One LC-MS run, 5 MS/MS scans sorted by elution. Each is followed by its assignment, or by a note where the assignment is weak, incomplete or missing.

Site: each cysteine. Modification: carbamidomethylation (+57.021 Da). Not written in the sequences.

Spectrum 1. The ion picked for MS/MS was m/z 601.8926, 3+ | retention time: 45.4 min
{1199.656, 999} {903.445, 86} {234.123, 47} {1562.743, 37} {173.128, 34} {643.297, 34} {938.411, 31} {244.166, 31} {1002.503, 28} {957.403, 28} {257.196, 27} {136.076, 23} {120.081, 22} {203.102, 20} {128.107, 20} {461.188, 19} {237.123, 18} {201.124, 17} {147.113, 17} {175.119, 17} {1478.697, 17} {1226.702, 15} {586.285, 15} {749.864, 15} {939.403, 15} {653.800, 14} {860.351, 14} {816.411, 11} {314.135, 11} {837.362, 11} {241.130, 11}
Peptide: CGPCGPCGPGCGPCGPR as its M+1 isotope (fairly high, 90%)
Molecular formula: C68H107N25O23S5
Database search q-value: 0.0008
From protein: Sperm protein (Mst98Ca, Q24403)
Peak annotations: {"175.119": "y1", "643.297": "y6", "860.351": "y8", "957.403": "y9"}

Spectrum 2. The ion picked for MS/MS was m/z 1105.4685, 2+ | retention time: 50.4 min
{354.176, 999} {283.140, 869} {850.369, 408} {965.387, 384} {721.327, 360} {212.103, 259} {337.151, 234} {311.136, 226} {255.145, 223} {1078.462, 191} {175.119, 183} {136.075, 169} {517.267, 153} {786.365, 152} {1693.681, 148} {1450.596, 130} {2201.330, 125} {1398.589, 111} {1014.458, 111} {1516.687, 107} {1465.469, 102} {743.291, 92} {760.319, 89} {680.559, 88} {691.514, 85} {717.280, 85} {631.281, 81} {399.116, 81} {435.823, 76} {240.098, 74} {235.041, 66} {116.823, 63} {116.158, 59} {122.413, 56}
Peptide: (+26.02)-QGAAYNENEELDEGM(+15.99)ENVR (fairly high, 90%)
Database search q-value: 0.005
From protein: Cytosol aminopeptidase (loopin-1, Q7K2S9)
Peak annotations: {"175.119": "y1", "517.267": "y4", "721.327": "y6", "850.369": "y7", "965.387": "y8", "1078.462": "y9", "1450.596": "y12", "212.103": "b2", "283.140": "b3", "354.176": "b4", "631.281": "b6", "760.319": "b7", "1693.681": "b15", "337.151": "b4-NH3", "743.291": "b7-NH3", "255.145": "a3", "136.075": "immonium Y"}

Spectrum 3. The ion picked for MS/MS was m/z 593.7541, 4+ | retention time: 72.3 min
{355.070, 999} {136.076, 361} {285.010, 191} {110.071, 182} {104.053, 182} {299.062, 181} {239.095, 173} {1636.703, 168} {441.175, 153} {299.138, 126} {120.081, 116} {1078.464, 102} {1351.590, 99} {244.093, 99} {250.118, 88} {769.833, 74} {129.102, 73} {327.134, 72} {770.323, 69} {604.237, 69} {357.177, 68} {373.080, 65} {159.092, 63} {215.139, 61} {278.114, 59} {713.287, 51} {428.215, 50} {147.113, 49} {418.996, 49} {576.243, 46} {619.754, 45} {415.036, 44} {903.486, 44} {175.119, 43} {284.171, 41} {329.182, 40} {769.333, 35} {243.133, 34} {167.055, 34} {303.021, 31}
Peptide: YYNYMN(+0.98)GIICHYEMAYHK as its M+1 isotope (fairly high, 90%)
Molecular formula: C108H147N25O30S3
From protein: Male fertility factor kl3 (kl-3, A8Y5B7)
Peak annotations: {"147.113": "y1", "284.171": "y2", "1078.464": "y8", "619.754": "y9^2", "1351.590": "y10", "1636.703": "y13", "327.134": "b2", "441.175": "b3", "604.237": "b4", "129.102": "y1-H2O", "299.138": "a2", "576.243": "a4", "104.053": "immonium M", "110.071": "immonium H", "136.076": "immonium Y"}

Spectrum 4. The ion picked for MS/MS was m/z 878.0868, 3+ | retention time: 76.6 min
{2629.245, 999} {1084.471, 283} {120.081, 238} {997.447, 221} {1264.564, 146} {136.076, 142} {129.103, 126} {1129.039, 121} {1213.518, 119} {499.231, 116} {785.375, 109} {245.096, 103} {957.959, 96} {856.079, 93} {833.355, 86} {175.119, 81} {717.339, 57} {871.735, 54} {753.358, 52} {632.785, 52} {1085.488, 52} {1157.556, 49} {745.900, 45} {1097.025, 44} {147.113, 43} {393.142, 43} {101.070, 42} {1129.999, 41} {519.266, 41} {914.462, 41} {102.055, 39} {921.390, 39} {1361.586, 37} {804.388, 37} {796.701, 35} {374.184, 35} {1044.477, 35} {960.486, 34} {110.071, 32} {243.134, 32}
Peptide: KNMPM(+15.99)VPTLELFESPDHEGWTR as its M+2 isotope (fairly high, 85%); else KNMP(+15.99)MVPTLELFESPDHEGWTR as its M+2 isotope (very low, 5%)
The peaks do not settle the modification site.
Molecular formula: C116H176N30O36S2
From protein: Cytosol aminopeptidase (S-Lap7, Q500X4)
Peak annotations (best match): {"175.119": "y1", "519.266": "y4", "785.375": "y6", "997.447": "y8", "499.231": "y8^2", "1084.471": "y9", "1213.518": "y10", "1129.039": "y19^2", "796.701": "y20^3", "374.184": "b3", "717.339": "b6", "1157.556": "b10", "1097.025": "y19-CH4SO^2", "856.079": "precursor-CH4SO^3", "871.735": "precursor-NH3^3", "102.055": "immonium E", "110.071": "immonium H", "120.081": "immonium F"}

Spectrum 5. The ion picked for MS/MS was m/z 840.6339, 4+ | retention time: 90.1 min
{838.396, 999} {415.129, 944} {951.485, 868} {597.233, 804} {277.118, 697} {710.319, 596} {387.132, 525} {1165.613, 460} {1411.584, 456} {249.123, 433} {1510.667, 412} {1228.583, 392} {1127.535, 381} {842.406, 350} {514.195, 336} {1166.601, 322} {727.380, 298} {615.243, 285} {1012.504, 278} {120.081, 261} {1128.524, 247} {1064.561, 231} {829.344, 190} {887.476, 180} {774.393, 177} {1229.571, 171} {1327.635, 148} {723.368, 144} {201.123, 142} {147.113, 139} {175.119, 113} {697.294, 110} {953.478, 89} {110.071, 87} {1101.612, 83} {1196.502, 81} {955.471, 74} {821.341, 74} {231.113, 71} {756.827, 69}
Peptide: EFVPCGQWM(+15.99)HIDATNVMVTN(+0.98)GIDFEYLR (low, 40%); else EFVPCGQWMHIDATNVM(+15.99)VTN(+0.98)GIDFEYLR (very low, 30%); else EFVPCGQW(+15.99)MHIDATNVMVTN(+0.98)GIDFEYLR (very low, 10%)
The peaks do not settle the modification site.
From protein: Cytosol aminopeptidase (S-Lap1, Q9VSM6)
Peak annotations (best match): {"175.119": "y1", "727.380": "y5", "842.406": "y6", "955.471": "y7", "1012.504": "y8", "1127.535": "y9", "1228.583": "y10", "1327.635": "y11", "277.118": "b2", "249.123": "a2", "110.071": "immonium H", "120.081": "immonium F"}

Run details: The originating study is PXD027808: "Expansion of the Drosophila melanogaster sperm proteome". Sample from Drosophila melanogaster. Conditions of this sample: strain: w1118; material: sperm from seminal vesicles; time: 7 days old; medium: cornmeal medium. Digestion: trypsin. MS instrument: Q Exactive.